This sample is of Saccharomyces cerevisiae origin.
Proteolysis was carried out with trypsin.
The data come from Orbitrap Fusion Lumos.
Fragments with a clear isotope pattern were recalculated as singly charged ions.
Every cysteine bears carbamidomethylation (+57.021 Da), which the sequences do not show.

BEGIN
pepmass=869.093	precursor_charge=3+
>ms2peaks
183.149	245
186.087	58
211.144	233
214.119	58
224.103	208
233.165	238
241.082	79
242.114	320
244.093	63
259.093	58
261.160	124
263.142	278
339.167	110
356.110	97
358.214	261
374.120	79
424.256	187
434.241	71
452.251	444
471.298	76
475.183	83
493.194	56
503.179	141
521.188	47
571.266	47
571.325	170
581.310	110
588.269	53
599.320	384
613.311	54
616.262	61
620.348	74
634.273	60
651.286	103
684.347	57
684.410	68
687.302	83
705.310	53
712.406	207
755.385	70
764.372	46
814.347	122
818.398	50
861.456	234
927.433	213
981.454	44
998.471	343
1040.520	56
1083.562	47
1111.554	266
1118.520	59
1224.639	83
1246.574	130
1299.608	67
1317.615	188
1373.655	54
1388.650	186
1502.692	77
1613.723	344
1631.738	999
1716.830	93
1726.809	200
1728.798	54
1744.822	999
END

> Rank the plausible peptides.
EEDFIALYHQAANEIPGSPIFIM (almost certain, 99%)

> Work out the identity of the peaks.
263.142 y2
620.348 y5
861.456 y8
259.093 b2
374.120 b3
521.188 b4
634.273 b5
705.310 b6
818.398 b7
981.454 b8
1118.520 b9
1246.574 b10
1317.615 b11
1388.650 b12
1502.692 b13
1631.738 b14
1744.822 b15
241.082 b2-H2O
356.110 b3-H2O
503.179 b4-H2O
616.262 b5-H2O
687.302 b6-H2O
1299.608 b11-H2O
1613.723 b14-H2O
1726.809 b15-H2O
493.194 a4
1716.830 a15
183.149 internal-IP-CO
186.087 internal-AN
211.144 internal-IP
224.103 internal-PGS-H2O
233.165 internal-FI-CO
242.114 internal-PGS
244.093 internal-NE
261.160 internal-FI
339.167 internal-PGSP
358.214 internal-PIF
452.251 internal-PGSPI
471.298 internal-PIFI
599.320 internal-PGSPIF

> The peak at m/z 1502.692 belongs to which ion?
That's b13 at m/z 1502.692, in other words the first 13 residues (EEDFIALYHQAAN), charge 1+.

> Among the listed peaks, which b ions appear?
b2, b3, b4, b5, b6, b7, b8, b9, b10, b11, b12, b13, b14 and b15.